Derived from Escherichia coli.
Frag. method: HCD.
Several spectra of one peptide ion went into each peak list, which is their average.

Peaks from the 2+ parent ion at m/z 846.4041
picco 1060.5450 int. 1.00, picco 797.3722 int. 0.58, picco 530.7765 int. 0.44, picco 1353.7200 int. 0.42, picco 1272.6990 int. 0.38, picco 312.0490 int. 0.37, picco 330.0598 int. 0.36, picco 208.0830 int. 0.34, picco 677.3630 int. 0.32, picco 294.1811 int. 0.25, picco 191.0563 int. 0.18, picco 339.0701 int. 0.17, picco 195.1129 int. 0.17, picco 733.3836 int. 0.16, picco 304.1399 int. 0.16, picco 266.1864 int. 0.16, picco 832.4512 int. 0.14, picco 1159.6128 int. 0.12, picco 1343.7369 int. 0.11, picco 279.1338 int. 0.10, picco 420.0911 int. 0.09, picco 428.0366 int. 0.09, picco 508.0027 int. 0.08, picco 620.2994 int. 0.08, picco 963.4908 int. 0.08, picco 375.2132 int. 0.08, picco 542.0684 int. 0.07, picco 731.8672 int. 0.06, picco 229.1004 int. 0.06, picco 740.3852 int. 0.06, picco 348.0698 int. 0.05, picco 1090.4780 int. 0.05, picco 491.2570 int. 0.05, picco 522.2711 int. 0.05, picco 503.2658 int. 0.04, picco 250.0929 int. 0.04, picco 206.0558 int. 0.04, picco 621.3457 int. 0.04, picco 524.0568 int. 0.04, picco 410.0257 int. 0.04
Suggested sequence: H[Phospho]MALVPMVIEQTSR (prob. 99%)
Modifications: phosphorylation on H1 | Elemental formula: C69H119N20O23PS2 | Calculated monoisotopic mass: 1690.7936 Da | Cleavages seen: 9 of 13 | Source protein: ATP-dependent Clp protease proteolytic subunit (clpP, P0A6G7) | Organism: Escherichia coli | Residues whose order the peaks leave open: H1-M2, Q11-R14
Ion assignments: 1060.5450 (y9), 530.7765 (y9++), 1272.6990 (y11), 733.3836 (y6), 832.4512 (y7), 1159.6128 (y10), 1343.7369 (y12), 620.2994 (y5), 963.4908 (y8), 491.2570 (y4)